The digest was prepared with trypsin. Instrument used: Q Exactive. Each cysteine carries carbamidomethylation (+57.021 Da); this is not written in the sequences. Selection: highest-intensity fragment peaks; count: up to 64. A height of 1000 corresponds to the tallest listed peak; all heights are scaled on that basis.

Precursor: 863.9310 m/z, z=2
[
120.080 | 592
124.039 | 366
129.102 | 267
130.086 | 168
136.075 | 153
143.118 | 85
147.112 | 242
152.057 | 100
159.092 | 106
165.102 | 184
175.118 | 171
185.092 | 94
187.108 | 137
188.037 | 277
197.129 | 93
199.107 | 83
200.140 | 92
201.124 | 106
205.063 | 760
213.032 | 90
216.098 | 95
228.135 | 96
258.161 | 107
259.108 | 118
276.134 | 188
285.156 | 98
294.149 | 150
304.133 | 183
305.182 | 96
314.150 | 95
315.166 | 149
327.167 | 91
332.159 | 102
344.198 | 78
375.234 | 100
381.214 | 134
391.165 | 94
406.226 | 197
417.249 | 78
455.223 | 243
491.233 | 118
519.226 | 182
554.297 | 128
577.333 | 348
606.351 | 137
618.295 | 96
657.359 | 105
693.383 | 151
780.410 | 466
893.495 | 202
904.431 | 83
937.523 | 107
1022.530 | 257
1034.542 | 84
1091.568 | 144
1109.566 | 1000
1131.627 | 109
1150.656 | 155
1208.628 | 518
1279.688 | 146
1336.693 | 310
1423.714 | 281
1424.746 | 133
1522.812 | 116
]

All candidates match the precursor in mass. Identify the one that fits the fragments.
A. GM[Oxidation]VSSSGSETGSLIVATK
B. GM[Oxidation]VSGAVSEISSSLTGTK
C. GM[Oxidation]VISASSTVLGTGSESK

B, peptide GM[Oxidation]VSGAVSEISSSLTGTK.

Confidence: almost certain, 99%
Fragment matches: 129.102 y1-H2O; 130.086 y1-NH3; 147.112 y1; 187.108 internal VS; 201.124 internal IS; 205.063 b2; 216.098 internal SGA; 228.135 internal GAV; 276.134 a3; 304.133 b3; 305.182 y3; 315.166 internal VSGA; 327.167 b4-CH4SO; 391.165 b4; 406.226 y4; 455.223 b6-CH4SO; 519.226 b6; 554.297 b7-CH4SO; 606.351 y6; 618.295 b7; 693.383 y7; 780.410 y8; 893.495 y9; 1022.530 y10; 1091.568 y11-H2O; 1109.566 y11; 1208.628 y12; 1279.688 y13; 1336.693 y14; 1423.714 y15; 1522.812 y16